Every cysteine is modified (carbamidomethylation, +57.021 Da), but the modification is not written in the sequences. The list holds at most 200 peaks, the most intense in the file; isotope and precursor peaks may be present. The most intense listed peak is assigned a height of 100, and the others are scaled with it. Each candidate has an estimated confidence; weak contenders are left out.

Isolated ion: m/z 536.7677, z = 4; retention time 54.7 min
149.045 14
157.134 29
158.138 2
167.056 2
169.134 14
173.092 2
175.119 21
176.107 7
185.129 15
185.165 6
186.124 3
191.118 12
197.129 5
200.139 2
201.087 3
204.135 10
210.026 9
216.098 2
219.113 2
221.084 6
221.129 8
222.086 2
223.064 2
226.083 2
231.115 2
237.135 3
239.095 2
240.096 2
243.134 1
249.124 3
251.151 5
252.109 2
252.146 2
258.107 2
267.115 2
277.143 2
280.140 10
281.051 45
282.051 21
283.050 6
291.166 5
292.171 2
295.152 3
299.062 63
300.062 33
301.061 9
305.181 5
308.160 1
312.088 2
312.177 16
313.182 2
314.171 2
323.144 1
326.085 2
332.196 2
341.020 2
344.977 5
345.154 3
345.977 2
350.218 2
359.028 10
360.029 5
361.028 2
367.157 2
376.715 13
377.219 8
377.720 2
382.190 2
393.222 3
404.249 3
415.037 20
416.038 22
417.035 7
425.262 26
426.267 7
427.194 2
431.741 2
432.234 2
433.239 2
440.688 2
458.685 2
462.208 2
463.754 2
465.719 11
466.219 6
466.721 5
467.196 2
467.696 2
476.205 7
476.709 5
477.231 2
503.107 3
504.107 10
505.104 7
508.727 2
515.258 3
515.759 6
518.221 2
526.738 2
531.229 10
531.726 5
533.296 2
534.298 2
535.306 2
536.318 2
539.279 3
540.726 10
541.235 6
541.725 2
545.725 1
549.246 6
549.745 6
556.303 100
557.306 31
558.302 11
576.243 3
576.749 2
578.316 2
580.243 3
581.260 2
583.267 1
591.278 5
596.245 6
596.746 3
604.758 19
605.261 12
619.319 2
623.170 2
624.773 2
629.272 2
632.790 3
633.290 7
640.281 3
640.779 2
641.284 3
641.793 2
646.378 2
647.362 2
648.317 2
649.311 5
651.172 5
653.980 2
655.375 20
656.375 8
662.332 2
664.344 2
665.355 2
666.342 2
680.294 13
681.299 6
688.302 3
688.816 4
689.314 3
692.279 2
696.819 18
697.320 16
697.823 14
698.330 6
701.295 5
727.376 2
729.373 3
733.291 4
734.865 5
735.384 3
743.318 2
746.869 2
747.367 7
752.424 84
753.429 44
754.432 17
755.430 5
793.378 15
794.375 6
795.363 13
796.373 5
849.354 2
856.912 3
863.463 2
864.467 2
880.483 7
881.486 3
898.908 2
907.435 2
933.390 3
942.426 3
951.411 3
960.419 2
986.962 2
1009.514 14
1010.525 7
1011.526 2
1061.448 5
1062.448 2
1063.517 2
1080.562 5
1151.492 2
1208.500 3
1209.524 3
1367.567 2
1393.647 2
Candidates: {"LAFTNEHNHAEQPVMIHR": 0.99}
Modified residues: none; Elemental formula: C93H142N30O27S; Calculated monoisotopic mass: 2143.0381 Da; Share of listed intensity explained: 44%; Source protein: Threonine--tRNA ligase (thrS, A0AB36S321); Observed mass: 2143.042 Da; Residues the ladder does not order: L1-A2, T4-E6, N8-H9, A10-E11
Peak assignments: 556.303 is y4, 752.424 is y6, 753.429 is y6 isotope, 557.306 is y4 isotope, 157.134 is a2, 425.262 is y3, 175.119 is y1, 655.375 is y5, 696.819 is b12 2+, 754.432 is y6 2nd isotope, 312.177 is y2, 697.320 is b12 2+ isotope, 185.129 is b2, 697.823 is b12 2+ 2nd isotope, 169.134 is internal PV-CO, 376.715 is y6 2+, 191.118 is internal AF-CO, 656.375 is y5 isotope, 377.219 is y6 2+ isotope, 221.129 is internal FT-CO, 880.483 is y7, 426.267 is y3 isotope, 698.330 is b12 2+ 3rd isotope, 1080.562 is y9, 755.430 is y6 3rd isotope, 251.151 is internal IH, 734.865 is y12 2+, 197.129 is internal PV, 249.124 is internal FT, 688.302 is b12-NH3 2+, 539.279 is y4-NH3, 201.087 is internal AE, 295.152 is y2-NH3, 881.486 is y7 isotope, 632.790 is b11 2+, 377.720 is y6 2+ 2nd isotope, 219.113 is internal AF, 240.096 is internal EQ-H2O, 252.109 is internal HN, 863.463 is y7-NH3, 653.980 is y16 3+, 666.342 is y11 2+, 864.467 is y7-NH3 isotope, 231.115 is internal VM, 432.234 is y7-NH3 2+, 382.190 is internal MIH, 258.107 is internal EQ, 216.098 is internal TN, 578.316 is internal PVMIH, 332.196 is b3, 173.092 is internal AE-CO, 313.182 is y2 isotope, 158.138 is a2 isotope, 323.144 is internal NHA

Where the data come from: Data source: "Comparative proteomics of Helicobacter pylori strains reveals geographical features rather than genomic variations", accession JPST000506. Conditions of this sample: organism: Helicobacter pylori. Digestion of the proteins employed trypsin.